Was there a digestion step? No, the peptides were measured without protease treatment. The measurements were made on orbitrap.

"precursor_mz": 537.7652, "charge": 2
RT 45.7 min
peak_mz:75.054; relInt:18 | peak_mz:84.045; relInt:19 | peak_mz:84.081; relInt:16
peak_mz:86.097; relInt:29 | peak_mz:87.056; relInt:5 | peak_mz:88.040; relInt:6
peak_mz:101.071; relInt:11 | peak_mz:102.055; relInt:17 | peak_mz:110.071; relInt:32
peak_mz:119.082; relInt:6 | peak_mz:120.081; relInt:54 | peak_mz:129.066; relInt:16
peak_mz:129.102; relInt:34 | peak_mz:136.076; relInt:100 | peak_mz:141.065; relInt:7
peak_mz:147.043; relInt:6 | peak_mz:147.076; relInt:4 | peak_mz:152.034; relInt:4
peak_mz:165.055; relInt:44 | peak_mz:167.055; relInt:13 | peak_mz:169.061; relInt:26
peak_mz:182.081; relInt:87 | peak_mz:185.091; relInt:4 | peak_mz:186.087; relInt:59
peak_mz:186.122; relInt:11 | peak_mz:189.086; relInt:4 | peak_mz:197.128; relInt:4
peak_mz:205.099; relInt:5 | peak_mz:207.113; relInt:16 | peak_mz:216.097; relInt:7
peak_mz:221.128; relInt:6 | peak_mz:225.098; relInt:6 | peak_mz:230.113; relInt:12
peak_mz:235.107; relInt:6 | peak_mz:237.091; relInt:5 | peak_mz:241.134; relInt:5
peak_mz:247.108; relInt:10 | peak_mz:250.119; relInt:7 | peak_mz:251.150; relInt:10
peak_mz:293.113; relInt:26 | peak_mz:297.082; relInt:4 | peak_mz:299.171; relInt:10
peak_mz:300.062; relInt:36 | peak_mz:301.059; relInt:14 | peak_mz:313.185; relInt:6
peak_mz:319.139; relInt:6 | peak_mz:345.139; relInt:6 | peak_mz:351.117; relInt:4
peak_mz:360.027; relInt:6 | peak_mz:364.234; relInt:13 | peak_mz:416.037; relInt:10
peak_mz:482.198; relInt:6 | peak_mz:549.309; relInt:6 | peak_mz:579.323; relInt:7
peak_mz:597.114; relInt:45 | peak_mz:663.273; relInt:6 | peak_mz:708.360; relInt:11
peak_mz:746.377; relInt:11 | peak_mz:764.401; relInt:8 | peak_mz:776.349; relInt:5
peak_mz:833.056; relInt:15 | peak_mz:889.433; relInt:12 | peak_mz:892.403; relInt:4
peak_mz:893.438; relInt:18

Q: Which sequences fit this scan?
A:
- GQILHSQEY (confidence 99%)

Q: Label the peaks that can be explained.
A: 182.081 [y1] | 663.273 [y5] | 776.349 [y6] | 889.433 [y7] | 186.087 [b2] | 299.171 [b3] | 549.309 [b5] | 764.401 [b7] | 893.438 [b8] | 293.113 [y2-H2O] | 169.061 [b2-NH3] | 746.377 [b7-H2O] | 216.097 [int SQ] | 225.098 [int HS] | 251.150 [int LH] | 345.139 [int SQE] | 364.234 [int ILH] | 482.198 [int HSQE] | 84.045 [Imm-E-H2O] | 86.097 [Imm-L/I] | 101.071 [Imm-Q] | 102.055 [Imm-E] | 110.071 [Imm-H] | 136.076 [Imm-Y]

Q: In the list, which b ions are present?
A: b2, b3, b5, b7 and b8.

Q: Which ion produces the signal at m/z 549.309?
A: m/z 549.309 is b5: the first 5 residues (GQILH), charge 1+.

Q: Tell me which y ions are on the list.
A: y1, y5, y6 and y7.

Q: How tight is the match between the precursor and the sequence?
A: m/z calculated: 537.7644. Resulting error: +1.6 ppm.